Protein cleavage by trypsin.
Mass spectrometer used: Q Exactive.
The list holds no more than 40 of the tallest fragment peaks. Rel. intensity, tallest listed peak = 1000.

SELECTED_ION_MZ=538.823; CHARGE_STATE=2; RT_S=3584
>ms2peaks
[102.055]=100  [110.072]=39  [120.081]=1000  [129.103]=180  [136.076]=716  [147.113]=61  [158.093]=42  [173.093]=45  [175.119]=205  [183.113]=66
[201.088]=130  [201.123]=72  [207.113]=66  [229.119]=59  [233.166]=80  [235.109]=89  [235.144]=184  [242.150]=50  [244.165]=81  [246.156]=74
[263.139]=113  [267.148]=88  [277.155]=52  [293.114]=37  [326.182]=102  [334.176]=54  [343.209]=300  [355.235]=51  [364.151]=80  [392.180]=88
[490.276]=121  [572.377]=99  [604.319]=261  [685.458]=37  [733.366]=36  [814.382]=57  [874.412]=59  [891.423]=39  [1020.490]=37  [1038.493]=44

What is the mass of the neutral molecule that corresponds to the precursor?
1075.631 Da, which is the difference m/z − 1.00728 multiplied by 2.

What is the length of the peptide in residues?
9 residues in total.

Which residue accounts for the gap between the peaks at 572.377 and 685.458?
The interval measures 113.081 and matches leucine or isoleucine (L/I), residue mass 113.084.

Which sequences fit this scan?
{"LDYLLQLAK": "very strong, 99%"}

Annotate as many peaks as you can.
m/z 129.103: y1-H2O
m/z 136.076: imm. Y
m/z 147.113: y1
m/z 201.123: a2
m/z 229.119: b2
m/z 355.235: int(LLQ)
m/z 392.180: b3
m/z 572.377: y5
m/z 685.458: y6
Probable co-eluting peptide: VYAEIFGTENFPAR [z=3] - y1 175.119, y2 246.156, b2 263.139, b3 334.176, y3 343.209, y4 490.276, y5 604.319, y6 733.366